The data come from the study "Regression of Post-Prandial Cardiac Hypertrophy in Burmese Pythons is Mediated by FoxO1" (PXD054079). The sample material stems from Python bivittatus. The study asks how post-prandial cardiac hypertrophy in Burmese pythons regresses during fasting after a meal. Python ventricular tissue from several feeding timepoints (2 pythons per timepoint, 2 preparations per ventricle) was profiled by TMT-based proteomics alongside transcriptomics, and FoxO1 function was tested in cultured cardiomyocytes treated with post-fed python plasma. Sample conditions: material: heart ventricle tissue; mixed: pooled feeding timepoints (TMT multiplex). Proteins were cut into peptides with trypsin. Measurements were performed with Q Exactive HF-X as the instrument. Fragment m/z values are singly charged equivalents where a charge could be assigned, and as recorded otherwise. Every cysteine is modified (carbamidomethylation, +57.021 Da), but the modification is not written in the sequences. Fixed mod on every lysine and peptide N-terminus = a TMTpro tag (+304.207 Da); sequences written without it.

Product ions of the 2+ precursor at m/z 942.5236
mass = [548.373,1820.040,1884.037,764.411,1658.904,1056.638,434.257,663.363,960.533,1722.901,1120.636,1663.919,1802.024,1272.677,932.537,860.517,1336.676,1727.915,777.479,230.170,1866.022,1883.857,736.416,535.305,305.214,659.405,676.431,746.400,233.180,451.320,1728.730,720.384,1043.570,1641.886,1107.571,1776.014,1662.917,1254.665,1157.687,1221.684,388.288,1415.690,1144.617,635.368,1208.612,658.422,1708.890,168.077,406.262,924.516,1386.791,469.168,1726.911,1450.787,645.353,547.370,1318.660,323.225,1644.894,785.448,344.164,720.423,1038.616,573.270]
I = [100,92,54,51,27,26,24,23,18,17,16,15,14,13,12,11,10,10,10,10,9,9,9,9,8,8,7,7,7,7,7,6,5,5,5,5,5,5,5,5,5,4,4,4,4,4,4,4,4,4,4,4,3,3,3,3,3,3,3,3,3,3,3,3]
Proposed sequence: ETQTPVM[Oxidation]TQPK - confident
PTMs: oxidation on M7
Monoisotopic mass: 1883.0319 Da
Precursor mass error: +0.4 ppm
Matched intensity: 63%
Cleavages seen: 9 of 10
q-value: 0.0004
Protein match: Cytoplasmic dynein 1 intermediate chain 2 (DYNC1I2, A0A9F2QY52)
Species: Python bivittatus
Measured neutral mass: 1883.033 Da
Residues whose order the peaks leave open: P5-V6
Peak identities: 305.214 is whole tag, 344.164 is int. PVM[Oxidation], 406.262 is a(1), 434.257 is b(1), 451.320 is y(1), 535.305 is b(2), 548.373 is y(2), 573.270 is int. PVM[Oxidation]TQ, 635.368 is a(3), 645.353 is b(3)-H2O, 658.422 is y(3)-H2O, 659.405 is y(3)-NH3, 663.363 is b(3), 676.431 is y(3), 736.416 is a(4), 746.400 is b(4)-H2O, 764.411 is b(4), 777.479 is y(4), 860.517 is y(5)-CH4SO, 924.516 is y(5), 932.537 is a(6), 960.533 is b(6), 1043.570 is b(7)-CH4SO, 1056.638 is y(7)-CH4SO, 1107.571 is b(7), 1120.636 is y(7), 1144.617 is b(8)-CH4SO, 1157.687 is y(8)-CH4SO, 1208.612 is b(8), 1221.684 is y(8), 1272.677 is b(9)-CH4SO, 1318.660 is b(9)-H2O, 1336.676 is b(9), 1386.791 is y(10)-CH4SO, 1450.787 is y(10), 1884.037 is precursor